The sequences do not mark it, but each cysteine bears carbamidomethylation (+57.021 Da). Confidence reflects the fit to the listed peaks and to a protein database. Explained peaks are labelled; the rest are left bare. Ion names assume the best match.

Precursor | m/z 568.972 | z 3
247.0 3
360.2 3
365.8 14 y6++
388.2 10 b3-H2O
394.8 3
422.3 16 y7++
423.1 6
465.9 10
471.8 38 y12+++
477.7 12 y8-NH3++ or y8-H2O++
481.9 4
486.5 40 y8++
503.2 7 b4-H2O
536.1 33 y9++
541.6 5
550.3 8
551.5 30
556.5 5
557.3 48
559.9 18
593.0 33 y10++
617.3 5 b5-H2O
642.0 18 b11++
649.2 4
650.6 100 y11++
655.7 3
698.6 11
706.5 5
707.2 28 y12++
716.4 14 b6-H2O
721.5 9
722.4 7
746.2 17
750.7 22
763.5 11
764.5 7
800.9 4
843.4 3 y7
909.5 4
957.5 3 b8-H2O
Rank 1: EYLDNVQLGHILER(+6) (very strong, 99%)
Elemental formula: C69[13C]6H119N21O24; Theoretical neutral mass: 1703.8938 Da; Share of listed intensity explained: 60%; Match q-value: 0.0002; Precursor neutral mass: 1703.894 Da; Order not fixed by the main ion series: E1-Y2, G9-I11, L12-R14

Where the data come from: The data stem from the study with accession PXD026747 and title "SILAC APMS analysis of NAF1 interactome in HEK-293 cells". Material from Homo sapiens was analysed. Sample details: strain: Flp-In T-REx 293; material: cells; time: 3 h induction. The sample was digested using trypsin. For these measurements the instrument was LTQ Orbitrap Elite. Fragment tolerance: 0.5 m/z.